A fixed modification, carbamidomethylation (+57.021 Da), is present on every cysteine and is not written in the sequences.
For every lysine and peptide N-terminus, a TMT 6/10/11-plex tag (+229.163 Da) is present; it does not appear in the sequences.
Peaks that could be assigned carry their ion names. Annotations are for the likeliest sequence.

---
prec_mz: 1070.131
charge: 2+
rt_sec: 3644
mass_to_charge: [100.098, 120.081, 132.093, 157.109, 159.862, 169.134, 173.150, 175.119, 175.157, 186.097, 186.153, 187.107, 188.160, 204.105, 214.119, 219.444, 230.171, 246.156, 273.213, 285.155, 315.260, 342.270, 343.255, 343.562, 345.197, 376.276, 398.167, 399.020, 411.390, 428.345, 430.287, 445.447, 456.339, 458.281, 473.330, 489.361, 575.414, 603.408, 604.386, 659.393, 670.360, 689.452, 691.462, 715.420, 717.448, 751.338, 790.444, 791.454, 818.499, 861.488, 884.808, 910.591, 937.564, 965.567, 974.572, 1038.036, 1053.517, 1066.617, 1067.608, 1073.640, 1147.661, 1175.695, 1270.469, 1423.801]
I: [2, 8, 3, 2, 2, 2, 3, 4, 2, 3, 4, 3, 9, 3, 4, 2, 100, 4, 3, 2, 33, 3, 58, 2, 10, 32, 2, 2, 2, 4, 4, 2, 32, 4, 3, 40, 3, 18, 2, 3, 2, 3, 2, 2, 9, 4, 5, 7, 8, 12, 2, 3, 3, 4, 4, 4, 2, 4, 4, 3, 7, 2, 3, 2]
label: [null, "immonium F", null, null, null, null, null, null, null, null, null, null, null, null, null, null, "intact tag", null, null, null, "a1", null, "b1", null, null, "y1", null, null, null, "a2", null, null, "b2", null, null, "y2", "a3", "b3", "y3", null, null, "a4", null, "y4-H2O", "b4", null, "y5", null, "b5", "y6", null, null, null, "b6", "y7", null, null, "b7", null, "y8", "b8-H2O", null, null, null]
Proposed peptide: LLFNTFTVLAGEDLK
Confidence: 99%
Source protein: Titin (Ttn, A2ASS6)
Location: 23941-23955
Species: Mus musculus
Order taken from the database: G11-E12

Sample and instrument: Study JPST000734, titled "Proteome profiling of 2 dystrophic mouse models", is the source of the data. Species sampled: Mus musculus. Sample conditions: strain: C57BL/6 background; material: tibialis anterior muscle; health: mixed: healthy and Duchenne muscular dystrophy models; time: 80 weeks of age; multiplexed genotypes: wild type, mdx, mdx52 (3 mice each); fraction: IEF fraction 44. The enzyme used for digestion was trypsin. The spectra come from Q Exactive, and fragmentation was by HCD.